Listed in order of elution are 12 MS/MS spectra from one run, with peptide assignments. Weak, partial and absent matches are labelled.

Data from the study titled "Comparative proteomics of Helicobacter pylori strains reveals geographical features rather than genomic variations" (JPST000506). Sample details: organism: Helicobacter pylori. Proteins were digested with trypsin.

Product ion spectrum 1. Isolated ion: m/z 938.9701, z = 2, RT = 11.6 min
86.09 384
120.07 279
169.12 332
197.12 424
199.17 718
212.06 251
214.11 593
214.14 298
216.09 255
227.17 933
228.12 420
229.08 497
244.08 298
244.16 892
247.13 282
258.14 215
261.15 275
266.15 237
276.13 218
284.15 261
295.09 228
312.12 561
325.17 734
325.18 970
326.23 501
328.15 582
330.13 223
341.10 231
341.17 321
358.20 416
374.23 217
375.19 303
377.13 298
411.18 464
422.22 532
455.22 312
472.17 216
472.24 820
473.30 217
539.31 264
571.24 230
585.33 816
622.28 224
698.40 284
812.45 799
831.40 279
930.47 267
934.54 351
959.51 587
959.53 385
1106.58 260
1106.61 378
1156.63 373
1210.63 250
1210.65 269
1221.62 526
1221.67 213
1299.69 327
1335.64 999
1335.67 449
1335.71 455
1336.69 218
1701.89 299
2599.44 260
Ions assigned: 585.33 is y5, 698.40 is y6, 812.45 is y7, 959.53 is y8, 1106.61 is y9, 1221.62 is y10, 1335.67 is y11, 341.17 is y3-NH3, 455.22 is y4-NH3, 930.47 is precursor-NH3++, 86.09 is immonium L/I
Sequence: VNNTLNDFFNLLNNPK
ID confidence: highly likely
Bond coverage: 7 of 15
Measured neutral mass: 1875.926 Da

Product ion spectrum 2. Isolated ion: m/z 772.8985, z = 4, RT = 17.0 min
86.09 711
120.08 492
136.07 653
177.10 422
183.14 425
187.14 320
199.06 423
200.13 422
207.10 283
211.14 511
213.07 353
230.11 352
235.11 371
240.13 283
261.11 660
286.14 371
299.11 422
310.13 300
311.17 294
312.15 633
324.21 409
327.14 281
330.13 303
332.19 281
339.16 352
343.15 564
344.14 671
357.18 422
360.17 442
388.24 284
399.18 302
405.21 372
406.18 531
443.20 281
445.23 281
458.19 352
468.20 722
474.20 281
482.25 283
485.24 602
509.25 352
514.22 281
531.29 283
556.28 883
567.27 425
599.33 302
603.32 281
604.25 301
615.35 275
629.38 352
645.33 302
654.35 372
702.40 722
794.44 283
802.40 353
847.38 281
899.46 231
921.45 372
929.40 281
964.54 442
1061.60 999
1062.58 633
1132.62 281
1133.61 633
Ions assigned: 702.40 is y6, 964.54 is y8, 1061.60 is y9, 531.29 is y9++, 1132.62 is y10, 485.24 is b5, 794.44 is b8, 567.27 is b6-NH3, 344.14 is internal VDE, 357.18 is internal LNE, 86.09 is immonium L/I, 136.07 is immonium Y
Sequence: GALNEVPIIYNQTSTQNIAPYVVDEVLK
ID confidence: about even
Measured neutral mass: 3087.565 Da

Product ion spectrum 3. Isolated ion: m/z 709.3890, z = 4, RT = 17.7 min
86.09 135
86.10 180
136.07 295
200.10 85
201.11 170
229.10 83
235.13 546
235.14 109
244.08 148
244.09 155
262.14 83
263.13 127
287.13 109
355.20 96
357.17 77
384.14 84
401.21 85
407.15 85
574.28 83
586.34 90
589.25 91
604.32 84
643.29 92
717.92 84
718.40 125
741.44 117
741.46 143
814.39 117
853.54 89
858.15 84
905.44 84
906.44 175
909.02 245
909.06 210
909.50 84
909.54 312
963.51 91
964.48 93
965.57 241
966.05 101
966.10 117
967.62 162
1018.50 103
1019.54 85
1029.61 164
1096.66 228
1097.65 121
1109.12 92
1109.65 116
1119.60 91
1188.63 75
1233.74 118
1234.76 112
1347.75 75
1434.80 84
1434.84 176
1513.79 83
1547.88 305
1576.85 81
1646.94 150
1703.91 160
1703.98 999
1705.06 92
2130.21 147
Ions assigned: 741.46 is y6, 967.62 is y8, 1096.66 is y9, 1233.74 is y10, 1347.75 is y11, 1434.80 is y12, 717.92 is y12++, 1547.88 is y13, 1646.94 is y14, 1703.98 is y15, 909.02 is y16++, 965.57 is y17++, 1029.61 is y18++, 858.15 is y24+++, 905.44 is b9, 1188.63 is b12, 235.14 is a2, 244.09 is internal GGE, 407.15 is internal YGGE, 86.10 is immonium L/I
Sequence: VYGGELSAQILGVISNHEILRPLVEK
ID confidence: almost certain
Bond coverage: 13 of 25
Measured neutral mass: 2833.527 Da

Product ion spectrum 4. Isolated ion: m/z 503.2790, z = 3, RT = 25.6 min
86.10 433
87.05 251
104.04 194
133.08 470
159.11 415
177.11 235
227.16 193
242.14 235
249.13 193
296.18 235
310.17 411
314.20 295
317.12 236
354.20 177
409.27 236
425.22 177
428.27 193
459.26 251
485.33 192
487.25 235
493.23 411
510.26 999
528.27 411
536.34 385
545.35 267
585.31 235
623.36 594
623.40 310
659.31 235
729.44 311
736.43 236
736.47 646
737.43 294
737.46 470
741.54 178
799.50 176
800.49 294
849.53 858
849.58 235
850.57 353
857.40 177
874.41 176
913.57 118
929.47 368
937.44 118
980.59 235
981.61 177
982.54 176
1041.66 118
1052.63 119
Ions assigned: 536.34 is y4, 623.36 is y5, 736.47 is y6, 849.53 is y7, 980.59 is y8, 528.27 is b6, 659.31 is b7, 510.26 is b6-H2O, 159.11 is a2
Sequence: SVGVNAMILSLLYK
ID confidence: highly likely
Bond coverage: 5 of 13
Measured neutral mass: 1506.815 Da

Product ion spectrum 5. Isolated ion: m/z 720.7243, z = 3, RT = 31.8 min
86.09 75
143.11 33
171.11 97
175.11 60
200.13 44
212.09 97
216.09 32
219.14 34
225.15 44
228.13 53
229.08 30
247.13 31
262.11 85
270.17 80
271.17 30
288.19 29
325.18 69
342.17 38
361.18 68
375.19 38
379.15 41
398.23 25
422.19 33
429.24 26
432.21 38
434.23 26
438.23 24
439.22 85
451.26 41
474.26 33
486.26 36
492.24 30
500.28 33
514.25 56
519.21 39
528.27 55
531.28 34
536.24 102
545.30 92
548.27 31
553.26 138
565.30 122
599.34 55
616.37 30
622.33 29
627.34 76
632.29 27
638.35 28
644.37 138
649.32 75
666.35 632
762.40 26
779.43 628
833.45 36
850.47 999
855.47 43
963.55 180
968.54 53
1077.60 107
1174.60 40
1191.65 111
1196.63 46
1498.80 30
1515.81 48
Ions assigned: 288.19 is y2, 451.26 is y3, 565.30 is y4, 666.35 is y5, 779.43 is y6, 850.47 is y7, 963.55 is y8, 1077.60 is y9, 1191.65 is y10, 1515.81 is y13, 531.28 is b5, 644.37 is b6, 855.47 is b8, 968.54 is b9, 1196.63 is b11, 271.17 is y2-NH3, 434.23 is y3-NH3, 548.27 is y4-NH3, 649.32 is y5-NH3, 762.40 is y6-NH3, 833.45 is y7-NH3, 1174.60 is y10-NH3, 1498.80 is y13-NH3, 514.25 is b5-NH3, 627.34 is b6-NH3, 616.37 is a6, 439.22 is internal NLPN, 474.26 is internal VFNL, 492.24 is internal ITNY, 553.26 is internal PNLNN, 86.09 is immonium L/I
Sequence: VAVFNLPNLNNLAITNYIR selected as M+1
ID confidence: highly likely
Bond coverage: 12 of 18
Measured neutral mass: 2159.151 Da (M+1 peak)

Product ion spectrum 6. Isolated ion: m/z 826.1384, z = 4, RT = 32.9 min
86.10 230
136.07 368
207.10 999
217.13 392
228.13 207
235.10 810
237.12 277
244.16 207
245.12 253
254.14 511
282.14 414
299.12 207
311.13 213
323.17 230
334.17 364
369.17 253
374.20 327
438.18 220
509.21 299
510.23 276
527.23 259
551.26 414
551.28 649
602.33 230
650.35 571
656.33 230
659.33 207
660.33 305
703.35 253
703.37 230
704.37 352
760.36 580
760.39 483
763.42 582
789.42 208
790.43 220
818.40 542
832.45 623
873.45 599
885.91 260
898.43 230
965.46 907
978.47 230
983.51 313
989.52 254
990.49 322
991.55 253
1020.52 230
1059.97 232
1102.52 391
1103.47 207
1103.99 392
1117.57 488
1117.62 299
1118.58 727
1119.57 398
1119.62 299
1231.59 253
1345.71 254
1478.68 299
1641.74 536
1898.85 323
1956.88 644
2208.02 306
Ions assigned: 374.20 is y4, 703.37 is y7, 818.40 is y8, 965.46 is y9, 1102.52 is y10, 1478.68 is y13, 1641.74 is y14, 885.91 is y15++, 1898.85 is y17, 1059.97 is y19++, 1103.47 is y20++, 334.17 is b3, 656.33 is b6, 983.51 is b9, 650.35 is internal PPQLDV, 86.10 is immonium L/I
Sequence: SFVPPQLDVLSYGGAEYFTQHFDTVEAGAR
ID confidence: highly likely
Bond coverage: 14 of 29
Measured neutral mass: 3300.524 Da

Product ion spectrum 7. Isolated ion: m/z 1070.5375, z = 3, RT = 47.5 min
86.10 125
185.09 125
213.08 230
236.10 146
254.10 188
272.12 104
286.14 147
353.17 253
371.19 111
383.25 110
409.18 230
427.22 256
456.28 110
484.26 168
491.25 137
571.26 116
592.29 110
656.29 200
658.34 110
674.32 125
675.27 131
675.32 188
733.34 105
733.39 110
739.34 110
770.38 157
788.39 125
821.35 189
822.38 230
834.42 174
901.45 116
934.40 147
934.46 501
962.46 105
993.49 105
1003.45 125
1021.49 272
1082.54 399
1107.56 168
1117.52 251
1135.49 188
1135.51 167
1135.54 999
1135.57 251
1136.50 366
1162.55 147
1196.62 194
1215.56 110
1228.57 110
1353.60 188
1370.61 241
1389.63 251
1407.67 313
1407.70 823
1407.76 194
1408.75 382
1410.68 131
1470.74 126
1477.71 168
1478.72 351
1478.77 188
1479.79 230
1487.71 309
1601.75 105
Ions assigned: 733.39 is y6, 834.42 is y7, 491.25 is y8++, 1082.54 is y9, 1407.70 is y12, 1478.77 is y13, 674.32 is b6, 934.46 is b8, 1021.49 is b9, 1135.54 is b10, 656.29 is b6-H2O, 1117.52 is b10-H2O, 1215.56 is b11-NH3, 1389.63 is b13-NH3, 1487.71 is b14-H2O, 1601.75 is b15-NH3, 993.49 is a9, 272.12 is internal PSS, 86.10 is immonium L/I
Sequence: ERVSSDFISNPSSVIIAPDLTFTLENMVK
ID confidence: highly likely
Bond coverage: 10 of 28
Measured neutral mass: 3208.591 Da

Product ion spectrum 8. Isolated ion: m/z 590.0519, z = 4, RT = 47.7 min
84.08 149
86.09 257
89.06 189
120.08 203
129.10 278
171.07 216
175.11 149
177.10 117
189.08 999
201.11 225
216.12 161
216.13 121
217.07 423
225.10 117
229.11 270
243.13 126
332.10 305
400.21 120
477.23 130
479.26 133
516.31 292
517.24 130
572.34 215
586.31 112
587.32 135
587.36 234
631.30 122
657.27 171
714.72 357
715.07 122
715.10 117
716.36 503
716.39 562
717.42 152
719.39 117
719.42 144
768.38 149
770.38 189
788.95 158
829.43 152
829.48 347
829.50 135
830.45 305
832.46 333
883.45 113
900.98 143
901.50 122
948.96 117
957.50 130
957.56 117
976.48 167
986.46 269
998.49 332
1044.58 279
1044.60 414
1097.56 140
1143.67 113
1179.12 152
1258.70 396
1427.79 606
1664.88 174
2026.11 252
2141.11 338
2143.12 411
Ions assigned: 516.31 is y4, 587.36 is y5, 716.39 is y6, 829.48 is y7, 957.56 is y8, 1044.60 is y9, 1143.67 is y10, 572.34 is y10++, 1258.70 is y11, 2026.11 is y18, 2141.11 is y19, 986.46 is b9, 400.21 is y3-NH3, 1179.12 is precursor++, 479.26 is internal DIIH, 84.08 is immonium K-NH3, 86.09 is immonium L/I
Sequence: SEDIIHSFGIDVSKIEAVIER
ID confidence: almost certain
Bond coverage: 11 of 20
Measured neutral mass: 2356.178 Da

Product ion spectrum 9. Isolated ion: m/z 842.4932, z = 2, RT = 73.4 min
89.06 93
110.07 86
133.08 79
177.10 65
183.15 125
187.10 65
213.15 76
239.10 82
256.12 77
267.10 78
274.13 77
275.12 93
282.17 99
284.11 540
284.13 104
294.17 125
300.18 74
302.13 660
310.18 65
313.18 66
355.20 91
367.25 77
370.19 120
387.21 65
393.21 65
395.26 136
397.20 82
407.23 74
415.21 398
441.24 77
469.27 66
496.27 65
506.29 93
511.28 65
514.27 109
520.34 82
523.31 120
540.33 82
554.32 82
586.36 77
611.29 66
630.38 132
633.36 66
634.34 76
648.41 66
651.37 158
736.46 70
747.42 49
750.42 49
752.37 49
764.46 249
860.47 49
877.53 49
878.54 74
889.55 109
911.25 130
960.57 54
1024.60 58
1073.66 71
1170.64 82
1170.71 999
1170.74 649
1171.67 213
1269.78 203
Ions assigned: 294.17 is y2, 520.34 is y4, 648.41 is y5, 889.55 is y7, 960.57 is y8, 1073.66 is y9, 1170.71 is y10, 1269.78 is y11, 302.13 is b3, 415.21 is b4, 514.27 is b5, 397.20 is b4-H2O, 496.27 is b5-H2O, 313.18 is internal ALQ, 395.26 is internal PLAL, 441.24 is internal ALQQ
Sequence: DSVLVPLALQQILFK
ID confidence: almost certain
Bond coverage: 9 of 14
Measured neutral mass: 1682.972 Da

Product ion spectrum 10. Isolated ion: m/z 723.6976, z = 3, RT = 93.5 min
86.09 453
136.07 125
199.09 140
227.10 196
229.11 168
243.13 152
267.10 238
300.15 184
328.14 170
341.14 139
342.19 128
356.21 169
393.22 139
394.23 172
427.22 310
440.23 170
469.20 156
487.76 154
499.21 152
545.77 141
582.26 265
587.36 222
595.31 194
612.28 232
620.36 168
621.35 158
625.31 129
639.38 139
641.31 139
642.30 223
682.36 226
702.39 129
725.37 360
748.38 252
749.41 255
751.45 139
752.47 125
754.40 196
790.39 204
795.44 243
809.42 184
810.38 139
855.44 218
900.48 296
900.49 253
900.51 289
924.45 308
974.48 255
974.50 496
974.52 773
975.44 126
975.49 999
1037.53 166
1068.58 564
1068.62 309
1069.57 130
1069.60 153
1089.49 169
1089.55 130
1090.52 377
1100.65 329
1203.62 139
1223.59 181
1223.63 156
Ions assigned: 393.22 is y3, 620.36 is y5, 974.50 is y8, 487.76 is y8++, 1089.55 is y9, 341.14 is b4, 499.21 is b6, 612.28 is b7, 725.37 is b8, 86.09 is immonium L/I
Sequence: GDPASALLEILDPEQNIAFR
ID confidence: highly likely
Bond coverage: 8 of 19
Measured neutral mass: 2168.071 Da

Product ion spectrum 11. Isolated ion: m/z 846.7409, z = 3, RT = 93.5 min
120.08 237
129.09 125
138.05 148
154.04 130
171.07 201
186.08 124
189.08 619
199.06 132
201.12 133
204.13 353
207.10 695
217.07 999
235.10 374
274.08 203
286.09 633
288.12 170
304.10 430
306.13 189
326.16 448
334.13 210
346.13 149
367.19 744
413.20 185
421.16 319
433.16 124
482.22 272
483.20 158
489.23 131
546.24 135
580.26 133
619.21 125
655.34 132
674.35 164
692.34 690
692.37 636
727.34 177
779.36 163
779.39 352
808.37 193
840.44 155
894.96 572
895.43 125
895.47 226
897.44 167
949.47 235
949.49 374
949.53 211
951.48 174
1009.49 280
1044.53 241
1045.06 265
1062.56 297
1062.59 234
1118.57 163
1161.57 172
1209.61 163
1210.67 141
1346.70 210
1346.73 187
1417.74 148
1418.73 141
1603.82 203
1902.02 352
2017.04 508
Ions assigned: 482.22 is y4, 692.37 is y6, 779.39 is y7, 949.49 is y9, 1062.59 is y10, 1346.70 is y12, 1417.74 is y13, 674.35 is y6-H2O, 949.53 is y18-H2O++
Sequence: SDSFADIGQSIAHFLGLSPLDYGK
ID confidence: highly likely
Bond coverage: 7 of 23
Measured neutral mass: 2537.201 Da

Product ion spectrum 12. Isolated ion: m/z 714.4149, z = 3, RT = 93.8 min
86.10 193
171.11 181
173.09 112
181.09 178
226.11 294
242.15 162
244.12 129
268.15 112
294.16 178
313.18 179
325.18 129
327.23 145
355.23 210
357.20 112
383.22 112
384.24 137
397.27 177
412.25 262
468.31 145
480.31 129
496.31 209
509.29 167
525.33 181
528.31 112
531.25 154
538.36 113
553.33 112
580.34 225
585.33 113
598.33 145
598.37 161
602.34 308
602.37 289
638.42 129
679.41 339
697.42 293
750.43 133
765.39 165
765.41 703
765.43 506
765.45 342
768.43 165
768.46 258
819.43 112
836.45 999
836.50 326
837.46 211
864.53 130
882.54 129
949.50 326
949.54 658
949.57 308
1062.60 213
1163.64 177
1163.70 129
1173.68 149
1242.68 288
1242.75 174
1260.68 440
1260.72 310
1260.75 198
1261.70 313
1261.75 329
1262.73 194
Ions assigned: 602.37 is y5, 765.43 is y6, 383.22 is y6++, 949.54 is y8, 1260.72 is y11, 864.53 is y16++, 949.57 is y18++, 697.42 is b8, 768.46 is b9, 585.33 is y5-NH3, 819.43 is y7-NH3, 226.11 is b3-H2O, 580.34 is b7-H2O, 679.41 is b8-H2O, 242.15 is internal ALG
Sequence: ATALGLAVAIPTLIAYNSLLR
ID confidence: highly likely
Bond coverage: 8 of 20
Measured neutral mass: 2140.223 Da